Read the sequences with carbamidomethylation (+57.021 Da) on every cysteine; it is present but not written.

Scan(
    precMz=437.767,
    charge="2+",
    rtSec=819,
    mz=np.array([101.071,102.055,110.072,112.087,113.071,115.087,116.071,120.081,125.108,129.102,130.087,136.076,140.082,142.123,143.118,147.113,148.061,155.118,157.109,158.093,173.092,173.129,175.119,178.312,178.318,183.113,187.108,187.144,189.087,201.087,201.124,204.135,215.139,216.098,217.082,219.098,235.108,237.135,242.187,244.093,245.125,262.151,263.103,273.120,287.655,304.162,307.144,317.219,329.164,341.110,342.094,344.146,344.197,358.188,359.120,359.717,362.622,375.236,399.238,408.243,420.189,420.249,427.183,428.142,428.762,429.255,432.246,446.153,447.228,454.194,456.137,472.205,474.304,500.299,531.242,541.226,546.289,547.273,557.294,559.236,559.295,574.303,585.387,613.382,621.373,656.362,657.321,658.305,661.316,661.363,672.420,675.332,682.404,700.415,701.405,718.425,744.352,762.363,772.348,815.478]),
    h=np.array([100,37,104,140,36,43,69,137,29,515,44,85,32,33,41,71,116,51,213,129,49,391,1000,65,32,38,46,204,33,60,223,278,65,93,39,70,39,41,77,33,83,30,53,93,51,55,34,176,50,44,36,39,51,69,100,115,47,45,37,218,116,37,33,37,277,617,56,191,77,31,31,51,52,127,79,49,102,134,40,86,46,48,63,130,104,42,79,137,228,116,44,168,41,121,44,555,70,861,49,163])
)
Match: RPFVISR - 0.99
Modifications: none
Bonds covered: 6 of 6
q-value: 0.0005
Source protein: Lysosomal alpha-glucosidase (GAA, P10253)
Organism: Homo sapiens
Precursor neutral mass: 873.519 Da
Cleavage: one end was not made by the enzyme
Order not fixed by the main ion series: none
Fragment matches:
112.087	R-NH3 immonium
120.081	F immonium
157.109	y(1)-H2O
158.093	y(1)-NH3
175.119	y(1)
237.135	b(2)-NH3
245.125	y(2)-NH3
262.151	y(2)
344.197	PFV internal
359.717	y(6)^2+
375.236	y(3)
428.762	parent-H2O^2+
429.255	parent-NH3^2+
474.304	y(4)
500.299	b(4)
585.387	a(5)
613.382	b(5)
621.373	y(5)
672.420	a(6)
682.404	b(6)-H2O
700.415	b(6)
701.405	y(6)-NH3
718.425	y(6)

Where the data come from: Sample species: Homo sapiens. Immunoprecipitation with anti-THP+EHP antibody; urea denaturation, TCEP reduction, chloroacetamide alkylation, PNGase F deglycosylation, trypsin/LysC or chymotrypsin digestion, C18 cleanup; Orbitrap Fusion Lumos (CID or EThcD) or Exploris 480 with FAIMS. Conditions of this sample: method: Orbitrap Fusion Lumos, trypsin digest, EThcD. Proteins were subjected to digestion with trypsin. The technique used to fragment the peptides was HCD.